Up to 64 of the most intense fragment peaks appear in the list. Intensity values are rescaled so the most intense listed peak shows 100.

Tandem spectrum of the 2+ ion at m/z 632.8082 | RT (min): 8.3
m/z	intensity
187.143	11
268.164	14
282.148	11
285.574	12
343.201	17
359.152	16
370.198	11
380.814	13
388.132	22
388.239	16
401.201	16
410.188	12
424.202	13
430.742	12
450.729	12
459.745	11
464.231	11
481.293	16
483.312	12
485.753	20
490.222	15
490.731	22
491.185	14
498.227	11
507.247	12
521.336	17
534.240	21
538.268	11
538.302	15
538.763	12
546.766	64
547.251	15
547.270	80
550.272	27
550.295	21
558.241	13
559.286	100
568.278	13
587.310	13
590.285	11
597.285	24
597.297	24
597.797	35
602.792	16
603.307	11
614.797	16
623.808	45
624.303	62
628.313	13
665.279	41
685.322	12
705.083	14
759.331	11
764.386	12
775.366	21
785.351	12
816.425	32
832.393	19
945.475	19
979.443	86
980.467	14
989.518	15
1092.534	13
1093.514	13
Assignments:
b10(2+)	559.286
y8	979.443
y9(2+) iso1	547.270
y9(2+)	546.766
precursor-NH3(2+)	624.303
precursor-H2O(2+)	623.808
y5	665.279
b10-H2O(2+)	550.272
y10(2+)	597.285
y3-H2O	388.132
y4	534.240
y6-H2O	775.366
b9-H2O(2+)	485.753
b4	343.201
internal-TLGE	401.201
internal-KMK	388.239
y8(2+)	490.222
b3-H2O	268.164
y9	1092.534
Sequences that fit: {"ATLGEKMKEEE": 0.90}
Modifications: none | Formula: C52H89N13O21S | Calculated monoisotopic mass: 1263.6017 Da | Error: +0.1 ppm | Residues whose order the peaks leave open: E5-K6, K8-E10

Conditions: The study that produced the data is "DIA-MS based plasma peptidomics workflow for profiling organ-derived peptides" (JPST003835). The sample was sourced from Mus musculus. Conditions of this sample: material: muscle; extract: endogenous peptide extract. Digestion protocol: none (no protease). Acquired on timsTOF HT.